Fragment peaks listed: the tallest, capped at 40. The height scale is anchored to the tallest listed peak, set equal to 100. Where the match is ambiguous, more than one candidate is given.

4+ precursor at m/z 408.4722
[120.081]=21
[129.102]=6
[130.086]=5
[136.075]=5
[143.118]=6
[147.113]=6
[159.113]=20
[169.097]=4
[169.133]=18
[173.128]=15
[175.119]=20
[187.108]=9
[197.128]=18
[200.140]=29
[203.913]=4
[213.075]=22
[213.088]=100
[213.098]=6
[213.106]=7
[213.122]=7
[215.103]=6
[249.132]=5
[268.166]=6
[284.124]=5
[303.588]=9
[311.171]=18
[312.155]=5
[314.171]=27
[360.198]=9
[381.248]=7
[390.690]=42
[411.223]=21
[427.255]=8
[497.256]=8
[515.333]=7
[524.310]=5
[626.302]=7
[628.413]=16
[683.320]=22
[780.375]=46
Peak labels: y_7 (780.375); y_7++ (390.690); b_3 (314.171); y_6 (683.320); y_1 (175.119); int PVN (311.171); a_2 (187.108); y_3 (360.198); b_4 (427.255); y_4 (497.256); y_5 (626.302); b_2 (215.103); int LPG (268.166); b_5 (524.310); y_4++ (249.132); int PGE (284.124)
Putative peptide: VDVIPVNLPGEHGQR with an M+1 precursor
Probability correct: 85%
Mods: none
Molecular formula: C71H116N22O22
Calculated monoisotopic mass: 1628.8635 Da
Matched intensity: 40%
Bond coverage: 10 of 14
Species: Homo sapiens
Measured neutral mass: 1629.860 Da (M+1 peak)
Residues the ladder does not order: V1-D2, V6-L8, G13-Q14

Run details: Derived from Homo sapiens. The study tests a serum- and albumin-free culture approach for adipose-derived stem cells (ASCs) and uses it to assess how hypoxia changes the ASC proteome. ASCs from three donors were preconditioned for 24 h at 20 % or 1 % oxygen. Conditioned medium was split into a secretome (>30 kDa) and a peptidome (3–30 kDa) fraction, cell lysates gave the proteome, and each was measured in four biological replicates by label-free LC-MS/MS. The sample: strain: primary adipose-derived stem cells; medium: StemPro E8 serum- and albumin-free medium; time: 24 h preconditioning; method: nanoUPLC C18 reversed phase, Q Exactive Plus, positive mode, label-free. Cleaved with trypsin. Fragmented using HCD.